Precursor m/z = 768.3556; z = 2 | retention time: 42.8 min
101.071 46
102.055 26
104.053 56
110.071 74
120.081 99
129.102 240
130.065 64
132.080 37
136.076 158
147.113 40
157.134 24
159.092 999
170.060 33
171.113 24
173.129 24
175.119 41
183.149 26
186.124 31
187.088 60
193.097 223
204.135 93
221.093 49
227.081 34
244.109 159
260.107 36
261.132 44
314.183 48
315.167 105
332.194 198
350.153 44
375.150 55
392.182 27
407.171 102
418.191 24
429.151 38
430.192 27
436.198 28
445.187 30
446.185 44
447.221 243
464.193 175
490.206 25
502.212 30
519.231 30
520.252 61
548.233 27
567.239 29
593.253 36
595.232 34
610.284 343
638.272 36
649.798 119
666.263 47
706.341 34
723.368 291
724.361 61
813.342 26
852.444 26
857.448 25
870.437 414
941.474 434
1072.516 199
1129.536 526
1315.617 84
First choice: GYWGMAFLYDQGK (0.99)
Modified residues: none; Monoisotopic mass: 1534.6915 Da; Mass error: +3.4 ppm; From protein: Sel1 domain protein repeat-containing protein (Amuc_1976, B2UNS3); Taxon: Akkermansia muciniphila; Neutral mass: 1534.697 Da
Assigned peaks:
147.113,y1
204.135,y2
332.194,y3
447.221,y4
610.284,y5
723.368,y6
870.437,y7
941.474,y8
1072.516,y9
1129.536,y10
1315.617,y11
221.093,b2
407.171,b3
464.193,b4
595.232,b5
813.342,b7
129.102,y1-H2O
186.124,y2-H2O
314.183,y3-H2O
315.167,y3-NH3
430.192,y4-NH3
593.253,y5-NH3
706.341,y6-NH3
649.798,y11-NH3^2+
446.185,b4-H2O
193.097,a2
436.198,a4
567.239,a5
244.109,int. WG
260.107,int. GMA
350.153,int. YW
375.150,int. WGM
392.182,int. LYD
101.071,Q immonium
104.053,M immonium
120.081,F immonium
136.076,Y immonium
159.092,W immonium

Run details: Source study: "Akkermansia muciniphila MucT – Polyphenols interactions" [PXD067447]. Sample source (organism): Akkermansia muciniphila ATCC BAA-835. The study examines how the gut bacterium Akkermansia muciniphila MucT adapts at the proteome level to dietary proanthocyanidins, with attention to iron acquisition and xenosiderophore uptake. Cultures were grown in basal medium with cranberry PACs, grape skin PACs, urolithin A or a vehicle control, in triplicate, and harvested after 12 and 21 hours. Conditions of this sample: strain: MucT (ATCC BAA-835); material: cells; medium: basal medium; treatment: vehicle control; time: 12 h. Proteolysis: trypsin. Data were collected with HCD fragmentation on Orbitrap Exploris 480.